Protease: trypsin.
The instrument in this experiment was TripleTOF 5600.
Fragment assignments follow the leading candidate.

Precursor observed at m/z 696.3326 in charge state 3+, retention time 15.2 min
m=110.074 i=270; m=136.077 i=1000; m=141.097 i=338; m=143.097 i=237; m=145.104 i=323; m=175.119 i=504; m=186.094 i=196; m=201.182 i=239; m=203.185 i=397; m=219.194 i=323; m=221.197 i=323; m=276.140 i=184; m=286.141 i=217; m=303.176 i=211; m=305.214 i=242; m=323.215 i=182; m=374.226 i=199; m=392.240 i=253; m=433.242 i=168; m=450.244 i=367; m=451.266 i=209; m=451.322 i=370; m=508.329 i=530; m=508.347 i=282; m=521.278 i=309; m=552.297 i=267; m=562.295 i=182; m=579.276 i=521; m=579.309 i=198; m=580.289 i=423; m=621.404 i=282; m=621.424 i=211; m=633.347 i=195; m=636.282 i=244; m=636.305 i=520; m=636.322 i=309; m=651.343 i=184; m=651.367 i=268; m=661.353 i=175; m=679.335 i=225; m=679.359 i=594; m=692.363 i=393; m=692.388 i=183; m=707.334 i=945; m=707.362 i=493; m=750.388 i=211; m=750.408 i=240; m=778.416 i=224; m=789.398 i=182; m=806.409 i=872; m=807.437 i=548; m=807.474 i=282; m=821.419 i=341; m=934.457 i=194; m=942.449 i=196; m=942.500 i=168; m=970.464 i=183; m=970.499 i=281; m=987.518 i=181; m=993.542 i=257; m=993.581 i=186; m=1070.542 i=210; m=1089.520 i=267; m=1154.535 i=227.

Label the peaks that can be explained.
{"y1": 175.119, "y2": 303.176, "y3": 450.244, "y5": 692.363, "y6": 821.419, "b1": 392.240, "b2": 521.278, "b3": 636.322, "b4": 707.362, "b5": 806.409, "b5-17": 789.398, "b7-18": 987.518, "a5": 778.416, "cleaved tag": 305.214}

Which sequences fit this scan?
(+304.21)-SEN(+0.98)AVQANM(+15.99)ELEFQR
Match probability: 99%

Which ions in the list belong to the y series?
y1, y2, y3, y5 and y6.

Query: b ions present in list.
b1, b2, b3, b4 and b5.

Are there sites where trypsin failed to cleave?
No missed cleavages.